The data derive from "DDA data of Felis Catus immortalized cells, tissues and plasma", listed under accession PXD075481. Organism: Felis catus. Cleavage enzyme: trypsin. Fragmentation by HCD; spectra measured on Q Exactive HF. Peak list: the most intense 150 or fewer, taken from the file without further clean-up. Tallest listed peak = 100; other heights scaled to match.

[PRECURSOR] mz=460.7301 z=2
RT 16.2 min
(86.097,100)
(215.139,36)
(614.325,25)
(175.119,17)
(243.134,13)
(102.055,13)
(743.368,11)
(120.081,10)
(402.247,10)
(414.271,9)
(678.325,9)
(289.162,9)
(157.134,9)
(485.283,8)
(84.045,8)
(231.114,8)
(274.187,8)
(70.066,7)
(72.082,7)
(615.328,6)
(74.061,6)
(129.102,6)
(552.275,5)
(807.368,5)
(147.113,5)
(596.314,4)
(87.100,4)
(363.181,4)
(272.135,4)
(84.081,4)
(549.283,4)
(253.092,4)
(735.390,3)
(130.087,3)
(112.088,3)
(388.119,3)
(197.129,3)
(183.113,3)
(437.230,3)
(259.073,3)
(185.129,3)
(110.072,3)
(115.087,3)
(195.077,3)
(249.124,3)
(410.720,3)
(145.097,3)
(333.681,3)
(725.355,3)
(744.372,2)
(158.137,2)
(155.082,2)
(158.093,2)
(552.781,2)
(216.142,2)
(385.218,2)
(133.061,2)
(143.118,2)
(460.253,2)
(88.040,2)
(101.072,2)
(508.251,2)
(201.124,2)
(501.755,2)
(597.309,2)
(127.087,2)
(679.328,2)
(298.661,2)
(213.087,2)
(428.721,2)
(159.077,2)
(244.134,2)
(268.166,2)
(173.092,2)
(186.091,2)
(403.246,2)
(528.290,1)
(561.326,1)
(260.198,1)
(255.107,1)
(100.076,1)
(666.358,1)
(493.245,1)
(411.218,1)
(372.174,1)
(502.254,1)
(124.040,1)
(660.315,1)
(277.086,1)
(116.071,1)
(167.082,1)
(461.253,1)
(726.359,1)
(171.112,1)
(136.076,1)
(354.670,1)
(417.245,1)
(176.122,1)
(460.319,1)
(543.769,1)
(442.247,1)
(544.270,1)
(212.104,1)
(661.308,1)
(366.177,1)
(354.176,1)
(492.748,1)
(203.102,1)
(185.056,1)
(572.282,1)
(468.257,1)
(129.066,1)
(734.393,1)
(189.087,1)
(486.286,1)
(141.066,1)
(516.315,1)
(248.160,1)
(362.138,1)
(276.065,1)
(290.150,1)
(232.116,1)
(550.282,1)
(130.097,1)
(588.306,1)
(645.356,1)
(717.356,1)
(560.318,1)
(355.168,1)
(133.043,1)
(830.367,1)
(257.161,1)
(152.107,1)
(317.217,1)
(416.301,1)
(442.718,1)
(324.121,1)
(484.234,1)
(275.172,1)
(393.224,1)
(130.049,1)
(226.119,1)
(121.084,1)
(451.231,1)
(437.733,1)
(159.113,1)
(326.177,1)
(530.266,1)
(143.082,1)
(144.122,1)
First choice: LEEM(ox)LNR
Probability correct: 0.99
Intensity explained: 57%
Cleavages seen: 6 of 6
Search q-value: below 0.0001
Source protein: Serpin domain-containing protein (SERPINA4, A0ABI7Y024)
Neutral mass: 919.446 Da
Peak identities: 86.10 imm L/I, 215.14 a2, 614.33 y5-64, 175.12 y1, 243.13 b2, 102.06 imm E, 743.37 y6-64, 402.25 y3, 678.33 y5, 289.16 y2, 485.28 y4-64, 84.05 imm E-18, 615.33 y5-64+i, 807.37 y6, 87.10 imm L/I+i, 272.14 y2-17, 549.28 y4, 112.09 imm R-17, 259.07 internal EM(ox)-18, 744.37 y6-64+i, 158.09 y1-17, 216.14 a2+i, 385.22 y3-17, 679.33 y5+i, 244.13 b2+i, 403.25 y3+i, 372.17 b3, 660.32 y5-18, 277.09 internal EM(ox), 176.12 y1+i, 486.29 y4-64+i, 550.28 y4+i
Probably mixed in: AAIHDPGLK [z=2] - 143.08 b2, 147.11 y1, 260.20 y2, 317.22 y3, 393.22 b4, 414.27 y4, 508.25 b5, 666.36 y6